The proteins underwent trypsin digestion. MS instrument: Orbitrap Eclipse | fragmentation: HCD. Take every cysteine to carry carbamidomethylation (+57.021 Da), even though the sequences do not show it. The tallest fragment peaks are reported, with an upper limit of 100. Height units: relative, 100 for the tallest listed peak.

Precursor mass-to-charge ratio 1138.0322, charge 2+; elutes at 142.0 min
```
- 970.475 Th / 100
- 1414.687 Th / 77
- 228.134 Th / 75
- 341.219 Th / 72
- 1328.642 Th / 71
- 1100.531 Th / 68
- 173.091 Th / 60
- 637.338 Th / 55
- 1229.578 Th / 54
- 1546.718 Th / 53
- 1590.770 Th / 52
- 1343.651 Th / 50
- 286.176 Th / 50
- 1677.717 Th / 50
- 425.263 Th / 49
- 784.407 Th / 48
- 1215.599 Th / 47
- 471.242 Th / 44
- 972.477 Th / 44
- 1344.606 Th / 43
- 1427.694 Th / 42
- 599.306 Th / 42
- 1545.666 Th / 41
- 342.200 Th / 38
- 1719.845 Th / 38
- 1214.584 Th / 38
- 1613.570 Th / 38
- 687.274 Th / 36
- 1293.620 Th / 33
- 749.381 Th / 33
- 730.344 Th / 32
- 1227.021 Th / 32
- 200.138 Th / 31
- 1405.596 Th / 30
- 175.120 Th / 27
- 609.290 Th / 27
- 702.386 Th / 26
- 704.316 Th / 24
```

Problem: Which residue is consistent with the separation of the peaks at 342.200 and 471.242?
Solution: Observed difference: 129.042. Matching residue: glutamate (E). Residue mass: 129.043.

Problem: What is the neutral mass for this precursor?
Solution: Multiplying (m/z − 1.00728) by 2 gives a neutral mass of 2274.050 Da.

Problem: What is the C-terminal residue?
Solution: Arginine [R].

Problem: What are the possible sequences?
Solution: DLLEQMMAEMIGEFPDLHR (0.99)

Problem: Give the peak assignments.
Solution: y1 (175.120), b3 (342.200), y3 (425.263), b4 (471.242), b5 (599.306), y5 (637.338), b6 (730.344), y6 (784.407), y8 (970.475), y10 (1214.584), y11 (1343.651), b12-H2O (1344.606), y12 (1414.687)

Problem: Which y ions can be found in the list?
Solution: y1, y3, y5, y6, y8, y10, y11 and y12.

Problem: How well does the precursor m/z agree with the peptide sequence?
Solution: By calculation the m/z is 1138.0314, which means an error of +0.7 ppm.

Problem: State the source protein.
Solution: TraB domain containing (Trabd, G3I2V0), residues 234 to 252.

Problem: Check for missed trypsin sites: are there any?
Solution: The peptide contains none.